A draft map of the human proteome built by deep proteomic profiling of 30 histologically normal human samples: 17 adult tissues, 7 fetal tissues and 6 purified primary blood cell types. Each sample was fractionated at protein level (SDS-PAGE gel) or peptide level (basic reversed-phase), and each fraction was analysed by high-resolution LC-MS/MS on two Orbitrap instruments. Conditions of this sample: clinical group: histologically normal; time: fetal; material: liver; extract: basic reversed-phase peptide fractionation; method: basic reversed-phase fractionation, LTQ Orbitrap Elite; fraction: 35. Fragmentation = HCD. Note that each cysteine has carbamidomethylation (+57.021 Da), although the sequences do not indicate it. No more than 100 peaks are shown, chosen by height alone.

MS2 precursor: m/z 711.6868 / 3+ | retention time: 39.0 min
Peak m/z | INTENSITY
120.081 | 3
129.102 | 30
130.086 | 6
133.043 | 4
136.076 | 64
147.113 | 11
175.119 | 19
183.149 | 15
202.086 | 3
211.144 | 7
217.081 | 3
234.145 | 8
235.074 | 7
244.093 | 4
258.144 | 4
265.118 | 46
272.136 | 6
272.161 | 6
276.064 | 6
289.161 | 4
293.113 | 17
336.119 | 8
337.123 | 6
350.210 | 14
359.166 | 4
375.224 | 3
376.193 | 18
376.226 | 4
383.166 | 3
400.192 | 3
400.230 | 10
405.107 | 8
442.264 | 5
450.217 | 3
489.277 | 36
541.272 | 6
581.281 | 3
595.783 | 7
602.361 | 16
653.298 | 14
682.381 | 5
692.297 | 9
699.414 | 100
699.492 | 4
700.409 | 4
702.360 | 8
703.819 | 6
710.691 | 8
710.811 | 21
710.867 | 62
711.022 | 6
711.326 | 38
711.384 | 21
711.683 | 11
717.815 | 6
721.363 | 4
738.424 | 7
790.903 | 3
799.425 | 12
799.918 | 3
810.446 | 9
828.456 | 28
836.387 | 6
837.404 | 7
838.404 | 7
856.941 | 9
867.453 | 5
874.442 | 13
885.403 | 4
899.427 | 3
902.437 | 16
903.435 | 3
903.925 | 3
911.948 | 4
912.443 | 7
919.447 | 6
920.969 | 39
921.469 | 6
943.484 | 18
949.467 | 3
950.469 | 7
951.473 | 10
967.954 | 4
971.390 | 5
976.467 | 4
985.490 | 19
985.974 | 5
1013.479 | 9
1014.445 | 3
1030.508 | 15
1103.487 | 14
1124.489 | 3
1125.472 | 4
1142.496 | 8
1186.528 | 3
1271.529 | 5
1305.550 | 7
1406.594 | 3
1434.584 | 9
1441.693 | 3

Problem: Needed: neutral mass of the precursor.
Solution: Taking the proton mass 1.00728 off the m/z and then multiplying by 3 gives 2132.039 Da.

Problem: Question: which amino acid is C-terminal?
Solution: Arginine [R].

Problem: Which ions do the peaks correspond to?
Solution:
175.119  y1 +R
289.161  y2 +N
376.193  y3 +S
489.277  y4 +L
602.361  y5 +I
699.414  y6 +P
350.210  y6²⁺
828.456  y7 +E
943.484  y8 +D
799.425  y13²⁺
856.941  y14²⁺ +D
920.969  y15²⁺ +Q
985.490  y16²⁺ +E
293.113  b2 +YE
692.297  b5 +QDR
902.437  b7 +PL
595.783  b9²⁺ +KC
653.298  b10²⁺ +D
717.815  b11²⁺ +E
272.136  y2-NH3
359.166  y3-NH3
682.381  y6-NH3
810.446  y7-H2O
885.403  b7-NH3
265.118  a2
874.442  a7
711.683  precursor³⁺
183.149  int. PL-CO
211.144  int. PL
244.093  int. QD
276.064  int. CD
400.192  int. QDR
405.107  int. CDE
133.043  C(cam) immonium
136.076  Y immonium
903.435  b7+i
921.469  y15²⁺+i

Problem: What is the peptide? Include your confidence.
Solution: {"YEQDRPLKCDEPILSNR": 0.99}

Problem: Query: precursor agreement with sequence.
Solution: The theoretical value, m/z 711.6846, yields a relative error of +3.1 ppm.